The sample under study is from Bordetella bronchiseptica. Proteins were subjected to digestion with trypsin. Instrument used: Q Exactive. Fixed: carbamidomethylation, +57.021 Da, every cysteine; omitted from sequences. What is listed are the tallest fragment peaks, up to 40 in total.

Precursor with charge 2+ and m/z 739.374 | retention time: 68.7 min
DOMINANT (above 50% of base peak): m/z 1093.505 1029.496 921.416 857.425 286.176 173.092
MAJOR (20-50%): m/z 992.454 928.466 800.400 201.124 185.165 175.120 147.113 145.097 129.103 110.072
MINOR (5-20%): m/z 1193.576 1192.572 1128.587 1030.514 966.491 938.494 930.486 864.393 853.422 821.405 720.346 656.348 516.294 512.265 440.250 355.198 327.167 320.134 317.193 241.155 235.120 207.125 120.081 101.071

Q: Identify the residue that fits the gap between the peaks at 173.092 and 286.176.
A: The two peaks differ by 113.084; this matches leucine or isoleucine (L/I), residue mass 113.084.

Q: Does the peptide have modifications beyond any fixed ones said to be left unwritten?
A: Yes, record oxidation on M11.

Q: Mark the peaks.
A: 175.12 (y1 +R); 317.19 (y3 +AA); 516.29 (y6 +GAA); 720.35 (y8 +GM[Oxidation]); 864.39 (y10 +GS); 921.42 (y11 +G); 992.45 (y12 +A); 1093.51 (y13 +T); 1192.57 (y14 +V); 173.09 (b2 +TA); 286.18 (b3 +I); 656.35 (y8-CH4SO); 800.40 (y10-CH4SO); 857.43 (y11-CH4SO); 145.10 (a2); 201.12 (internal VT); 1193.58 (y14 isotope)

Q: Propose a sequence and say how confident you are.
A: TAIVTAGGSGM[Oxidation]GAAAAR (confidence 0.99)

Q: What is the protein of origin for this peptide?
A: Oxidoreductase, short chain dehydrogenase/reductase family protein (L490_1067, A0ABR4RB08), residues 6 to 22.

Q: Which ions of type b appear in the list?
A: b2 and b3.